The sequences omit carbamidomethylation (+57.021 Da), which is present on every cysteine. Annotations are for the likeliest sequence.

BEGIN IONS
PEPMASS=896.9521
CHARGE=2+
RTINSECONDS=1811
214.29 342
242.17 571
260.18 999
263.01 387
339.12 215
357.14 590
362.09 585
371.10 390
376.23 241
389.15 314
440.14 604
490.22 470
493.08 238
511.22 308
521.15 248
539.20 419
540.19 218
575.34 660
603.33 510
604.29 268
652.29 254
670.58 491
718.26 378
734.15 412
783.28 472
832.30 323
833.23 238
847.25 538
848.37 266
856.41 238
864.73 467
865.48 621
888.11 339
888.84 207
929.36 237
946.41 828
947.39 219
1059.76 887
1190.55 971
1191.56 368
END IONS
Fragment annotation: 260.18 = y2; 389.15 = y3; 490.22 = y4; 604.29 = y5; 718.26 = y6; 832.30 = y7; 946.41 = y8; 1190.55 = y10; 242.17 = b2; 357.14 = b3; 603.33 = b5; 847.25 = b7; 652.29 = b11++; 929.36 = y8-NH3; 521.15 = y9-H2O++; 339.12 = b3-H2O; 888.11 = precursor-H2O++; 888.84 = precursor-NH3++; 848.37 = b7 isotope; 947.39 = y8 isotope; 1191.56 = y10 isotope
Best hit: KIDM[+15.9949]VMINNNNTELK
Est. probability: 99%
Other candidates: -
Mods: oxidation on M4
Formula: C74H129N21O26S2
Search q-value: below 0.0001
Observed mass: 1791.890 Da
Residues the ladder does not order: K1-I2, M4-V5, M6-I7, L14-K15

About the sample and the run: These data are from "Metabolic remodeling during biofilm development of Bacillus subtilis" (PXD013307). Sample from Bacillus subtilis subsp. subtilis NCIB 3610 = ATCC 6051 = DSM 10. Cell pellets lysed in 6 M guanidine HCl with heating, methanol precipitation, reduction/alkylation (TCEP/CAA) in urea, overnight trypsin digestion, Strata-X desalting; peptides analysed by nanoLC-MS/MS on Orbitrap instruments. Sample details: strain: NCIB 3610; material: pellicle biofilm cells; time: 28 h. Protein digestion was performed with trypsin. Dissociation method: HCD. MS2 resolution: low (0.5 m/z tolerance).